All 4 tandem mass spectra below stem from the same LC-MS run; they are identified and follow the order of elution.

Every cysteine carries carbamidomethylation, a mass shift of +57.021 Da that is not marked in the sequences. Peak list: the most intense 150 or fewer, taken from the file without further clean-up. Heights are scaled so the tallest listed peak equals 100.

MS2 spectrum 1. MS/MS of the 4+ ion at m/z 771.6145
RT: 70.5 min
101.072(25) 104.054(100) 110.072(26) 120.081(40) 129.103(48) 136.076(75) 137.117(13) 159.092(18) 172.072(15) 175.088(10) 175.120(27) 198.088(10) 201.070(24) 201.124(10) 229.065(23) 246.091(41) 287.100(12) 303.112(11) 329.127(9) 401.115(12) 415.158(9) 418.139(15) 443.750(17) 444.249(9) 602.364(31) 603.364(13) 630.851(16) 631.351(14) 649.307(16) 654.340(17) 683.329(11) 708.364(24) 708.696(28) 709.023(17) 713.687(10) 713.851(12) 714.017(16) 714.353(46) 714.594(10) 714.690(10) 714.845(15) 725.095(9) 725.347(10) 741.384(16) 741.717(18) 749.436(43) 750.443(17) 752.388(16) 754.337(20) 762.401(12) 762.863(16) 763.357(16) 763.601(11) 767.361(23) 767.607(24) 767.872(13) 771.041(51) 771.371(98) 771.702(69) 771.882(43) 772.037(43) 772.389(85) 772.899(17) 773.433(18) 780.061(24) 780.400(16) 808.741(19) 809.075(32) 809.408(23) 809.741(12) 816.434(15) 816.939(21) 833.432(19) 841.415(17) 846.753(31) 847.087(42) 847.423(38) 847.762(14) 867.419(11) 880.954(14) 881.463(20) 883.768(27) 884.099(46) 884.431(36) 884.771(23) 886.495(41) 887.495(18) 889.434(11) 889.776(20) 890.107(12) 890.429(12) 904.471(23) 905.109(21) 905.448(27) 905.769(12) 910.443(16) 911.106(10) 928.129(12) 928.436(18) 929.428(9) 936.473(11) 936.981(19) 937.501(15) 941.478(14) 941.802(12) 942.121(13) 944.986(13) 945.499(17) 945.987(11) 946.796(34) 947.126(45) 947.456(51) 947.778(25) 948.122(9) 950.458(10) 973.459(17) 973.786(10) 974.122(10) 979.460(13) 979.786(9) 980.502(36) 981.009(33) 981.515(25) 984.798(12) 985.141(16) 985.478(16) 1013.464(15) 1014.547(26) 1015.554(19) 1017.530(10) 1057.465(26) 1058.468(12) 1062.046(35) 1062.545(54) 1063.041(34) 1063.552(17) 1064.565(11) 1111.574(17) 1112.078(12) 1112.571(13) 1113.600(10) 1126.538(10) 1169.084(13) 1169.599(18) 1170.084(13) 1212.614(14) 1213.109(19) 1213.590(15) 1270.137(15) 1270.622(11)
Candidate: MNGDQNSDVYAQEKQDFVQHFSQIVR - 0.99
Intensity explained: 52%
Cleavages seen: 21 of 25
Neutral mass: 3082.429 Da
Matched peaks: imm(M) = 104.054, imm(Y) = 136.076, y17(2+) 13C = 1062.545, y24(3+) 13C2 = 947.456, y24(3+) 13C = 947.126, y6 = 749.436, y21(3+) 13C = 847.087, b2 = 246.091, y7 = 886.495, imm(F) = 120.081, y21(3+) 13C2 = 847.423, y16(2+) = 980.502, y17(2+) = 1062.046, y17(2+) 13C2 = 1063.041, y24(3+) = 946.796, y16(2+) 13C = 981.009, y20(3+) 13C = 809.075, y21(3+) = 846.753, y5 = 602.364, y17(3+) 13C = 708.696, y1 = 175.120, imm(H) = 110.072, y8 = 1014.547, y16(2+) 13C2 = 981.515, imm(Q) = 101.072, p-NH3(4+) 13C = 767.607, y17(3+) = 708.364, p-NH3(4+) = 767.361, y20(3+) 13C2 = 809.408, b2-NH3 = 229.065, y13(2+) 13C = 816.939, y14(2+) 13C = 881.463, y22(3+) 13C = 889.776, y15-NH3(2+) 13C = 936.981, y8 13C = 1015.554, y20(3+) = 808.741, y20(2+) 13C = 1213.109, y7 13C = 887.495, y18(3+) 13C = 741.717, y7(2+) = 443.750, y6 13C = 750.443, y18(2+) = 1111.574, y25(3+) 13C = 985.141, y25(3+) 13C2 = 985.478, y10(2+) = 630.851, y12(2+) = 752.388, y18(3+) = 741.384, b4 = 418.139, y13(2+) = 816.434, internal-NG = 172.072, y21(3+) 13C3 = 847.762, y10(2+) 13C = 631.351, y14(2+) = 880.954, y20(2+) = 1212.614, y5 13C = 603.364, y19(2+) = 1169.084, y15(2+) = 944.986, y18(2+) 13C2 = 1112.571, b4-NH3 = 401.115, y18(2+) 13C = 1112.078, internal-NGD = 287.100, y22(3+) 13C2 = 890.107, y20(3+) 13C3 = 809.741, y25(3+) = 984.798, y22(3+) = 889.434, b3 = 303.112, y15-NH3(2+) = 936.473, y9 = 1113.600, internal-NGDQ = 415.158, y7(2+) 13C = 444.249

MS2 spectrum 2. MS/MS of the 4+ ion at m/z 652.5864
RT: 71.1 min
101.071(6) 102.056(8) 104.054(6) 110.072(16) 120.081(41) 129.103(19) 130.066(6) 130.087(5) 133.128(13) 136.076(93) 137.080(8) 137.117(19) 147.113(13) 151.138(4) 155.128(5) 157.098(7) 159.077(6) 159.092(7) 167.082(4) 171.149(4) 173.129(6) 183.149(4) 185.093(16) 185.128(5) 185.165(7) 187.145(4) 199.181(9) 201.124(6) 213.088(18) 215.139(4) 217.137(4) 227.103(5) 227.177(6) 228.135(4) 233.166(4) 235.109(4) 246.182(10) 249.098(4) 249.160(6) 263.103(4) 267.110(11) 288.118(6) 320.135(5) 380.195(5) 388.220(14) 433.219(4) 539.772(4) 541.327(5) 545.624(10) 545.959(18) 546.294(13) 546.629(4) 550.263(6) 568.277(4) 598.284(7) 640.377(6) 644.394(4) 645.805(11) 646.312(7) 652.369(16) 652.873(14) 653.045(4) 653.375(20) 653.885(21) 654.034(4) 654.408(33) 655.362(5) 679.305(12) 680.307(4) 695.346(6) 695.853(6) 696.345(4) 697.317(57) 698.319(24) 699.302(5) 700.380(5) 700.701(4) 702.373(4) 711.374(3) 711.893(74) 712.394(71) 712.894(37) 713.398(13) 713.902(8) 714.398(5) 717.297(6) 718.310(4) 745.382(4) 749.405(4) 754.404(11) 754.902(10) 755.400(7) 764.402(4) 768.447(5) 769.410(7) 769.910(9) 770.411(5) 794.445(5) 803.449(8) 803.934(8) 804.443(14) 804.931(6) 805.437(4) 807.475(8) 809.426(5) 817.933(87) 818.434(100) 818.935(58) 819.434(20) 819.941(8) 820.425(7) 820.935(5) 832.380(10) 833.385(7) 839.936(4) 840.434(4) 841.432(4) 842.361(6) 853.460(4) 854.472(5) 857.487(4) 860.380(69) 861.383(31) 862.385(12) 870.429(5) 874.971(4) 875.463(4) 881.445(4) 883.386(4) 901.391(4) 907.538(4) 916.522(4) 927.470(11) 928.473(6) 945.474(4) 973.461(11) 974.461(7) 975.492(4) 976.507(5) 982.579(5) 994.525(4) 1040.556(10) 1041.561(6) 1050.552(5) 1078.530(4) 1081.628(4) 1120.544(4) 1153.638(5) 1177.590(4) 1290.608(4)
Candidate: HELSTEYIPDPERVFYTGQVVK - 0.99
Intensity explained: 62%
Cleavages seen: 12 of 21
Neutral mass: 2606.316 Da
Matched peaks: y14(2+) 13C = 818.434, imm(Y) = 136.076, y14(2+) = 817.933, y12(2+) = 711.893, y12(2+) 13C = 712.394, b7 = 860.380, y14(2+) 13C2 = 818.935, b6 = 697.317, imm(F) = 120.081, y12(2+) 13C2 = 712.894, b7 13C = 861.383, b6 13C = 698.319, y14(2+) 13C3 = 819.434, y1-H2O = 129.103, internal-PD = 213.088, y14(3+) 13C = 545.959, internal-PD-CO = 185.093, imm(H) = 110.072, y14(3+) 13C2 = 546.294, y1 = 147.113, y12(2+) 13C3 = 713.398, b7 13C2 = 862.385, b6-H2O = 679.305, b2 = 267.110, b8 = 973.461, y2 = 246.182, y14(3+) = 545.624, y13(2+) 13C = 769.910, imm(Y) 13C = 137.080, imm(E) = 102.056, y13(2+) = 769.410, b8 13C = 974.461, internal-LS = 201.124, internal-TG = 159.077, imm(Q) = 101.071, b5-H2O = 550.263, y3(2+) = 173.129, y1-NH3 = 130.087, internal-PE = 227.103, b3 = 380.195, y7 = 794.445, y13(2+) 13C2 = 770.411, y14-NH3(2+) = 809.426, b2-H2O = 249.098, a8 = 945.474, b5 = 568.277, internal-QV = 228.135, y14(3+) 13C3 = 546.629, b6-H2O 13C = 680.307

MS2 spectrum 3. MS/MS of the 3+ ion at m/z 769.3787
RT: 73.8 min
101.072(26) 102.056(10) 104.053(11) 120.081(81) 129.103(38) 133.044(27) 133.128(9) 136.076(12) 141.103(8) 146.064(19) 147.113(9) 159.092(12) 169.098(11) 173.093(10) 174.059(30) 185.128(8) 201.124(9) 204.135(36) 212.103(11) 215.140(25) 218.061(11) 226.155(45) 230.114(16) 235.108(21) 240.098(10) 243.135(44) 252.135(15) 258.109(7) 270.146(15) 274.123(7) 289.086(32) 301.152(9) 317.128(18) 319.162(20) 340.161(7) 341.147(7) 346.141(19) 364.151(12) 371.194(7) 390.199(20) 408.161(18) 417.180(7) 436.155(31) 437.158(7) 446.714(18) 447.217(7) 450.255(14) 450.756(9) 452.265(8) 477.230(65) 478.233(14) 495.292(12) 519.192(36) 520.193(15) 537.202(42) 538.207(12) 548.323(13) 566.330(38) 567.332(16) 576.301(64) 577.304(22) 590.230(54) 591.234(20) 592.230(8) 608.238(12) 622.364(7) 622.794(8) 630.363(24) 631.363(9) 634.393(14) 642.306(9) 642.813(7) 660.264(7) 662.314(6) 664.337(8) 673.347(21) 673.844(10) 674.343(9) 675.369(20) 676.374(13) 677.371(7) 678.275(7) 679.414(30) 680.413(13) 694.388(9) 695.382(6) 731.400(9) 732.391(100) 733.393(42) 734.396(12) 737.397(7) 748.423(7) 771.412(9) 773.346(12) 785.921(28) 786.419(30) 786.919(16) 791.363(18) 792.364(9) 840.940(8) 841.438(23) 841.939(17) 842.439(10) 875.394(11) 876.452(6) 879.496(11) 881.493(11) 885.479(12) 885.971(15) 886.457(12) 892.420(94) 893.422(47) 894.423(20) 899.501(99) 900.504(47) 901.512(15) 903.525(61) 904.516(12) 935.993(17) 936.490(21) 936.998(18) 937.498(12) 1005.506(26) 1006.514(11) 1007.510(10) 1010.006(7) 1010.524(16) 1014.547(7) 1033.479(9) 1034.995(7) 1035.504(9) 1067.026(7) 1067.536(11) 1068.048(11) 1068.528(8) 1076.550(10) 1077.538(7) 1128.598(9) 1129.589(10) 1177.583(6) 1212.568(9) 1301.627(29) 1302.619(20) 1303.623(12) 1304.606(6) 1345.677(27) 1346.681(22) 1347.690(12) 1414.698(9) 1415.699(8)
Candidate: [Acetyl]-MDFTAQPKPATALCGVVSADGK - 0.99
Intensity explained: 68%
Cleavages seen: 20 of 21
Neutral mass: 2305.114 Da
Matched peaks: y8 = 732.391, y9 = 892.420, imm(F) = 120.081, y5 = 477.230, y6 = 576.301, b5-H2O = 590.230, y9 13C = 893.422, internal-PK = 226.155, b4 = 537.202, y8 13C = 733.393, y1-H2O = 129.103, internal-PKPATA = 566.330, y2 = 204.135, b4-H2O = 519.192, b2 = 289.086, b3 = 436.155, y16(2+) 13C = 786.419, b1 = 174.059, b12 = 1301.627, y16(2+) = 785.921, imm(C(cam)) = 133.044, y14 = 1345.677, y10 = 1005.506, imm(Q) = 101.072, y17-NH3(2+) = 841.438, y14 13C = 1346.681, y6 13C = 577.304, y19(2+) 13C = 936.490, y14(2+) = 673.347, b5-H2O 13C = 591.234, y9 13C2 = 894.423, y3 = 319.162, b12 13C = 1302.619, y7 = 675.369, y4 = 390.199, a1 = 146.064, internal-DFT-H2O = 346.141, y9(2+) = 446.714, a3 = 408.161, internal-CGV = 317.128, y19(2+) 13C2 = 936.998, y19(2+) = 935.993, y17-NH3(2+) 13C = 841.939, y5-H2O(2+) = 230.114, internal-PKPATA 13C = 567.332, y16(2+) 13C2 = 786.919, internal-PAT = 270.146, b4-H2O 13C = 520.193, internal-PAT-H2O = 252.135, y5 13C = 478.233, y7 13C = 676.374, internal-DFT = 364.151, internal-PKPAT = 495.292, b5 = 608.238, y19(2+) 13C3 = 937.498, y8 13C2 = 734.396, y14 13C2 = 1347.690, b4 13C = 538.207, b12 13C2 = 1303.623, internal-CG = 218.061, y10 13C = 1006.514, imm(M) = 104.053, internal-PA = 169.098, y9-NH3 = 875.394, y11 = 1076.550, y17-NH3(2+) 13C2 = 842.439, internal-TA = 173.093, y14(2+) 13C = 673.844, y10 13C2 = 1007.510, b11-H2O = 1212.568, y1 = 147.113, y3-H2O = 301.152, b13 = 1414.698, y14(2+) 13C2 = 674.343, b12-H2O(2+) = 642.306, y17-H2O(2+) = 840.940, b13 13C = 1415.699, y14-H2O(2+) = 664.337, internal-AL = 185.128, internal-PA-CO = 141.103, y15(2+) = 737.397, b3 13C = 437.158, internal-LC = 274.123, y9(2+) 13C = 447.217, b12-H2O(2+) 13C = 642.813, y12 = 1177.583, y18-H2O(2+) = 876.452

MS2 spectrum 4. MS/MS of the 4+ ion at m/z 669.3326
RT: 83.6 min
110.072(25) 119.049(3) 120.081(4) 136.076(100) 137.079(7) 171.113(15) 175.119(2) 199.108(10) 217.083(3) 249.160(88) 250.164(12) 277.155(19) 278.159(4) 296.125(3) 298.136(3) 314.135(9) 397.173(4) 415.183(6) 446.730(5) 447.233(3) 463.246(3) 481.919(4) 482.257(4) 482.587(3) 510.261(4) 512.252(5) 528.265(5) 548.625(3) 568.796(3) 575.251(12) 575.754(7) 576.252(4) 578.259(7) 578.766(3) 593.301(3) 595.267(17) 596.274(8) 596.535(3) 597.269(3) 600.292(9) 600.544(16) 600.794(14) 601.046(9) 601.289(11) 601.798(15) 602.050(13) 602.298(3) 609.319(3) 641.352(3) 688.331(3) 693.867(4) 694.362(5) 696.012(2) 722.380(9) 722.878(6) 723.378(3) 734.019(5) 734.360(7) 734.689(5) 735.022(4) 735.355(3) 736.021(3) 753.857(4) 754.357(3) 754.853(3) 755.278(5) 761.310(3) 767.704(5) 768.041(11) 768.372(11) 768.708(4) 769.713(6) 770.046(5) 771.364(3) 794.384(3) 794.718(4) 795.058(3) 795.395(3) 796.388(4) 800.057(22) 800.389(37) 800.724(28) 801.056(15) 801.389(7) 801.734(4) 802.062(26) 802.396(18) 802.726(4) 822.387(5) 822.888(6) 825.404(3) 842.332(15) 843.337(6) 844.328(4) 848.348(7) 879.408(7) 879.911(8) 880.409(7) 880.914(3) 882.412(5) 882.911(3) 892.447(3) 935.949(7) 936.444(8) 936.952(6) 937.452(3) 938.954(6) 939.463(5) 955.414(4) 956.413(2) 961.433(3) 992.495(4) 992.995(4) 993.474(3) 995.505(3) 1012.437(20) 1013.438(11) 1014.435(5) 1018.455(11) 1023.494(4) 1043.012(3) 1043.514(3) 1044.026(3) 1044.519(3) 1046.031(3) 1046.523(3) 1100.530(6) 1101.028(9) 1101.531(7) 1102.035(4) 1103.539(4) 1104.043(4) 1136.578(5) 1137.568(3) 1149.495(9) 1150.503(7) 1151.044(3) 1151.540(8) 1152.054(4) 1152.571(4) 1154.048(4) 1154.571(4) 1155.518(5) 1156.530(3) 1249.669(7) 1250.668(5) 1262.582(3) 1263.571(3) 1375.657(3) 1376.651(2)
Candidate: YLPTDTLLNHMLIHGLSCPYCR - 0.99
Intensity explained: 67%
Cleavages seen: 17 of 21
Neutral mass: 2673.301 Da
Matched peaks: imm(Y) = 136.076, a2 = 249.160, y20(3+) 13C = 800.389, y20(3+) 13C2 = 800.724, imm(H) = 110.072, y20(3+) = 800.057, y8 = 1012.437, b2 = 277.155, y4 = 595.267, y20(4+) 13C = 600.544, y20(3+) 13C3 = 801.056, y6 = 842.332, internal-GL = 171.113, y20(4+) 13C2 = 600.794, a2 13C = 250.164, y9(2+) = 575.251, y8 13C = 1013.438, y19(3+) 13C = 768.041, y19(3+) 13C2 = 768.372, internal-PT = 199.108, internal-PTD = 314.135, y9 = 1149.495, y18(2+) 13C = 1101.028, y20(4+) = 600.292, y20(4+) 13C3 = 601.046, y15(2+) 13C = 936.444, y14(2+) 13C = 879.911, y4 13C = 596.274, y15(2+) = 935.949, y18(2+) 13C2 = 1101.531, imm(Y) 13C = 137.079, y14(2+) = 879.408, y9(2+) 13C = 575.754, y9 13C = 1150.503, y18(3+) 13C = 734.360, y14(2+) 13C2 = 880.409, internal-PTDT = 415.183, y15(2+) 13C2 = 936.952, y6 13C = 843.337, y18(2+) = 1100.530, y13(2+) 13C = 822.888, internal-PTDTL = 528.265, y13(2+) = 822.387, y18(3+) 13C2 = 734.689, y8 13C2 = 1014.435, y18(3+) = 734.019, y19(3+) = 767.704, y7 = 955.414, y19(3+) 13C3 = 768.708, y18(2+) 13C3 = 1102.035, y16(2+) = 992.495, y18(3+) 13C3 = 735.022, y9(2+) 13C2 = 576.252, y16(2+) 13C = 992.995, b2 13C = 278.159, y12(2+) = 753.857, y10 = 1262.582, y17(2+) = 1043.012, y4(2+) = 298.136, y17(2+) 13C = 1043.514, internal-PTD-H2O = 296.125, y15(2+) 13C3 = 937.452, y14(2+) 13C3 = 880.914, y12(2+) 13C = 754.357, y11 = 1375.657, internal-PTDTLL = 641.352, internal-TD = 217.083, y11(2+) = 688.331, y12(2+) 13C2 = 754.853, y19(2+) = 1151.044, y7 13C = 956.413, y11 13C = 1376.651, y1 = 175.119

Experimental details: Species sampled: Homo sapiens. The sample: extract: whole proteome; method: triplex SILAC (light/medium/heavy), basic reversed-phase fractionation, Q Exactive; silac mix: light DMSO, medium lenalidomide 1 uM, heavy lenalidomide 10 uM; fraction: 12. The digest was prepared with trypsin. The fragmentation method was HCD.